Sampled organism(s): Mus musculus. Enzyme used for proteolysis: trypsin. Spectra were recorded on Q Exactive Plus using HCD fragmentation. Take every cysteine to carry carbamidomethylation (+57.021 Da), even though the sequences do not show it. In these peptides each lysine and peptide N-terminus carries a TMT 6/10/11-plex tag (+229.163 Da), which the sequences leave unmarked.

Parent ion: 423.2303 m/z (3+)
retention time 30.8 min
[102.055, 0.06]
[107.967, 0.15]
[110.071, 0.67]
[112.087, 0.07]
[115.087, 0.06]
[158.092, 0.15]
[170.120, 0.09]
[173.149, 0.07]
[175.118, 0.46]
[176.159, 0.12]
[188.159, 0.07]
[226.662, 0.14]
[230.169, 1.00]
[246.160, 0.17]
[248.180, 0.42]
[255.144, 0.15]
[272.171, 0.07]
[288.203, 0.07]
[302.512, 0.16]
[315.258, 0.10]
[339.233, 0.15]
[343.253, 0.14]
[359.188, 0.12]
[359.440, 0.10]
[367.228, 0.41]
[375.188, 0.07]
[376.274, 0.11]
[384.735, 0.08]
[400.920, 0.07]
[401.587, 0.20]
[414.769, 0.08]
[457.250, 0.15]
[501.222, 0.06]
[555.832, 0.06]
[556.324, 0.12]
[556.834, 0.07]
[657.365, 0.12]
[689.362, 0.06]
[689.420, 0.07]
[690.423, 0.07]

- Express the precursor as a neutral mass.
  1266.669 Da, where the mass equals 3 times (m/z − 1.00728).

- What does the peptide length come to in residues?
  9 residues in total.

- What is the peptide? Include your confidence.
  HPM[Oxidation]TVNAPR, 0.99

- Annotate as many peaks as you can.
  tag ion = 230.169, imm(H) = 110.071, y1 = 175.118, b1 = 367.228, y1-NH3 = 158.092, y2-NH3 = 255.144, y4 = 457.250, a1 = 339.233, y6 = 657.365, y5 = 556.324, y2 = 272.171, imm(R-NH3) = 112.087

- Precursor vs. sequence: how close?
  We calculate m/z 423.2308, so the error is -1.2 ppm.

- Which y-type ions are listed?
  y1, y2, y4, y5 and y6.

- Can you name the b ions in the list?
  b1.